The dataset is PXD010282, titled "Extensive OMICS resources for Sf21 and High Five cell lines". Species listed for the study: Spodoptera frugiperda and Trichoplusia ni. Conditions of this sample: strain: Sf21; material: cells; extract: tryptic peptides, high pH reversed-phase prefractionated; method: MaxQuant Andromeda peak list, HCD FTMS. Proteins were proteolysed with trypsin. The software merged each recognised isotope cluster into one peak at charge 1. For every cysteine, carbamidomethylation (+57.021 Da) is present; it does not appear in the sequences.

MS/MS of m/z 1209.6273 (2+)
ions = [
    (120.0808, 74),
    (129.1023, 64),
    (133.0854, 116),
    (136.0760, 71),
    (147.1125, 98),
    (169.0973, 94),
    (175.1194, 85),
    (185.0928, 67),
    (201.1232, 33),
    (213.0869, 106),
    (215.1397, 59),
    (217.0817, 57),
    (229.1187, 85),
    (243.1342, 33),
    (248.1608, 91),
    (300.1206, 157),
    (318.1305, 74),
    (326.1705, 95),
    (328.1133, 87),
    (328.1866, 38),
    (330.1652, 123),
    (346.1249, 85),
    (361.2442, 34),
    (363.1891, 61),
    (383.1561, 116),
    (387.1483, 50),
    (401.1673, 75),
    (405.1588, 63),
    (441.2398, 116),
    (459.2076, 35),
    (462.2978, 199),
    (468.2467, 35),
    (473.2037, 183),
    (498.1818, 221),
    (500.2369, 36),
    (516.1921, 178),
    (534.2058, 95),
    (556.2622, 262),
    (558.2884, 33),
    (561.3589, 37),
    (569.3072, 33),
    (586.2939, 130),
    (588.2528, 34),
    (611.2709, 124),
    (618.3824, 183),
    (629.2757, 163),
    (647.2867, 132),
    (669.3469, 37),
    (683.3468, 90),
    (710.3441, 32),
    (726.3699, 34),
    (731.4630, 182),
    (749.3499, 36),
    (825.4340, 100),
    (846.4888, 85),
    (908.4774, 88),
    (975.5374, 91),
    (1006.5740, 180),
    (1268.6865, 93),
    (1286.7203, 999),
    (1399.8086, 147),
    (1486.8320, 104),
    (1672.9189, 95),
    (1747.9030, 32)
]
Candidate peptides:
1. ESTTDLVDASIPTLEDLGVTLTK: 0.99
PTMs: none
Chemical formula: C104H176N24O41
Precursor mass error: -1.0 ppm
Explained intensity: 60%
Bonds covered: 17 of 22
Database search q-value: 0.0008
Residues whose order the peaks leave open: E1-S2, T4-D5, D8-A9, P12-L14
Fragment assignments:
- y(12), 1286.7203
- internal PTLED, 556.2622
- y(4), 462.2978
- y(6), 618.3824
- y(7), 731.4630
- b(5)-H2O, 516.1921
- b(6)-H2O, 629.2757
- b(3)-H2O, 300.1206
- y(13), 1399.8086
- b(6), 647.2867
- internal TDL, 330.1652
- y(14), 1486.8320
- y(1), 147.1125
- b(5), 534.2058
- y(16), 1672.9189
- y(9), 975.5374
- y(2), 248.1608
- y(8), 846.4888
- internal DL, 229.1187
- b(4)-H2O, 401.1673
- b(3), 318.1305
- y(1)-H2O, 129.1023
- internal STTD, 405.1588
- internal TL, 215.1397
- b(2), 217.0817
- internal DLV, 328.1866
- y(5), 561.3589
- internal PTLEDL, 669.3469
- internal TLED, 459.2076
- y(3), 361.2442
- internal SI, 201.1232
- internal LE, 243.1342